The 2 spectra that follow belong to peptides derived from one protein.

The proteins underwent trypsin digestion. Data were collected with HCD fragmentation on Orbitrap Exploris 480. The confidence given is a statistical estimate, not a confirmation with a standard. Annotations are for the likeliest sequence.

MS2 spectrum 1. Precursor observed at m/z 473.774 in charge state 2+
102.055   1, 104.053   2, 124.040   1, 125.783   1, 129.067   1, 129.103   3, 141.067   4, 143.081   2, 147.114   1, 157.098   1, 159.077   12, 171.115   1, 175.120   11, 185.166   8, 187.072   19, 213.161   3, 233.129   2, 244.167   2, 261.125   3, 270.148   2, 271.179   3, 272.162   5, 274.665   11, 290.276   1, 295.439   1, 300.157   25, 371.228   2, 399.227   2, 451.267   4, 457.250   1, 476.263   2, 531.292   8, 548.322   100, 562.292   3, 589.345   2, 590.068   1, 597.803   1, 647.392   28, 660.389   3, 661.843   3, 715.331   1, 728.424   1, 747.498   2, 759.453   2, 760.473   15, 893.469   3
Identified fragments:
175.12 → y1 +R
451.27 → y3 +YI
548.32 → y4 +P
274.67 → y4++
647.39 → y5 +V
760.47 → y6 +I
187.07 → b2 +GE
300.16 → b3 +I
399.23 → b4 +V
271.18 → y2-NH3
531.29 → y4-NH3
159.08 → a2
272.16 → a3
185.17 → int. IV-CO
213.16 → int. IV
233.13 → int. PY-CO
261.13 → int. PY
102.06 → imm E
Peptide candidates: {"GEIVPYIR": "very strong, 99%"}

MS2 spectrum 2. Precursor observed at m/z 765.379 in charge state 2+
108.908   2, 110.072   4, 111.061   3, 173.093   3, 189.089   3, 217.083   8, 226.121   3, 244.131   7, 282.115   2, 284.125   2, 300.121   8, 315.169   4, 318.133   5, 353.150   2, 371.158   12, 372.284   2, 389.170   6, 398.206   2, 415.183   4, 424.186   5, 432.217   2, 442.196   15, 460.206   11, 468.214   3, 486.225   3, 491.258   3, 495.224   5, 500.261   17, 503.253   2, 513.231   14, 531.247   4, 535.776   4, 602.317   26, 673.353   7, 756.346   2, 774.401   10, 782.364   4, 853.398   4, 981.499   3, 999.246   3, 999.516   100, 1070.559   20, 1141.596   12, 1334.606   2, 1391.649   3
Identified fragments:
602.32 → y6
673.35 → y7 +A
774.40 → y8 +T
999.52 → y10 +PQ
500.26 → y10++
1070.56 → y11 +A
535.78 → y11++
1141.60 → y12 +A
217.08 → b2 +SE
318.13 → b3 +T
389.17 → b4 +A
460.21 → b5 +A
531.25 → b6 +A
756.35 → b8 +PQ
981.50 → y10-H2O
491.26 → y10-H2O++
300.12 → b3-H2O
371.16 → b4-H2O
442.20 → b5-H2O
513.23 → b6-H2O
189.09 → a2
173.09 → int. TA
226.12 → int. PQ
244.13 → int. TAA
315.17 → int. TAAA
398.21 → int. APQT
Peptide candidates: {"SETAAAPQTAPSAEAK": "very strong, 99%"}

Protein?
Chemotaxis protein CheA (C3Y92_01645, A0A4V0YQE4, Solidesulfovibrio carbinolicus).

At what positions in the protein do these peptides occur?
SETAAAPQTAPSAEAK (308-323), GEIVPYIR (626-633).

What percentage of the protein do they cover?
Coverage 3% (24/717 residues).